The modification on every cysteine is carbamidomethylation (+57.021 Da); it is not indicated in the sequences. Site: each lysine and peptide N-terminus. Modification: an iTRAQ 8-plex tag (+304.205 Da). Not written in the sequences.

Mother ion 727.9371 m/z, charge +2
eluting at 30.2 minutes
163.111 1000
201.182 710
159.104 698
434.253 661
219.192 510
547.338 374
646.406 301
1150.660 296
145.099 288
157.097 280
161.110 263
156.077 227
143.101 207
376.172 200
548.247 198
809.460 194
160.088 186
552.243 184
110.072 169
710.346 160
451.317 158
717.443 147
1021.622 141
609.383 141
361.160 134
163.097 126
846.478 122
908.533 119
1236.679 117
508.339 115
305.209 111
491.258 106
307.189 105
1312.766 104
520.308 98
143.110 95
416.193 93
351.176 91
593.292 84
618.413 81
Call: ELVAETGK
Chance of being right: 99%
Lower-ranked matches: none
PTMs: only the fixed ones; Molecular formula: C50[13C]14H111N15[15N]2O20; Calculated mass: 1453.8602 Da; Error: -0.4 ppm; Matched intensity: 28%; Cleavages seen: 7 of 7; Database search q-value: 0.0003; Source protein: Clathrin light chain (C7M84_002684, A0A3R7SWG8); Organism: Penaeus vannamei; Measured neutral mass: 1453.860 Da; Order not fixed by the main ion series: none
Peak labels: cleaved tag (305.209), b1 (434.253), y1 (451.317), y2 (508.339), b2 (547.338), y3 (609.383), a3 (618.413), b3 (646.406), b4 (717.443), y5 (809.460), b5 (846.478), y6 (908.533), y7 (1021.622)

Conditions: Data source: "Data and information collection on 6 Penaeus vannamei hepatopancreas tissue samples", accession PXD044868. The biological material was derived from Penaeus vannamei. Experimental condition: material: hepatopancreas; treatment: white spot syndrome virus infection; time: 12 h post infection. The protease used was trypsin. Mass spectrometer used: Q Exactive HF.